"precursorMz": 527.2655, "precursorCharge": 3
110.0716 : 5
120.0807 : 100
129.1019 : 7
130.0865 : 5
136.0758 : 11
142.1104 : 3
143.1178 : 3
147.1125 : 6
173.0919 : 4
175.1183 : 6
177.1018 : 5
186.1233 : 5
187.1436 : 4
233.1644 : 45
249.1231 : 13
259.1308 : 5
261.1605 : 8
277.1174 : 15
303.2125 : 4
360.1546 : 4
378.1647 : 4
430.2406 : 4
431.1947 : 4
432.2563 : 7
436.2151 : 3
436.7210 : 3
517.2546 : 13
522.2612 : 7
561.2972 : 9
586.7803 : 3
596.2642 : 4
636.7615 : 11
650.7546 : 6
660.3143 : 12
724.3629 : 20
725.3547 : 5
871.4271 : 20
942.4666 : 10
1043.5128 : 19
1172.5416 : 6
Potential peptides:
  FLFETAFYEERK 99%
Modified residues: none
Formula: C76H106N16O21
Mass error: +1.8 ppm
Intensity explained: 79%
Neutral mass: 1578.775 Da
Assigned peaks:
* 147.1125 = y1
* 303.2125 = y2
* 432.2563 = y3
* 561.2972 = y4
* 724.3629 = y5
* 871.4271 = y6
* 436.2151 = y6^2+
* 942.4666 = y7
* 1043.5128 = y8
* 522.2612 = y8^2+
* 586.7803 = y9^2+
* 660.3143 = y10^2+
* 261.1605 = b2
* 129.1019 = y1-H2O
* 130.0865 = y1-NH3
* 233.1644 = a2
* 173.0919 = int(TA)
* 249.1231 = int(FE-CO)
* 277.1174 = int(FE)
* 360.1546 = int(FET-H2O)
* 378.1647 = int(FET)
* 120.0807 = Imm-F
* 136.0758 = Imm-Y
* 436.7210 = y6^2+ iso1

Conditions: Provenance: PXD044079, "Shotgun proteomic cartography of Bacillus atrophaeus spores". The specimen is from Bacillus atrophaeus ATCC 9372. Sample conditions: strain: ATCC 9372; material: spores; extract: SDS-PAGE single band, trypsin digest. Digestion: trypsin. Mass spectrometer: Q Exactive HF.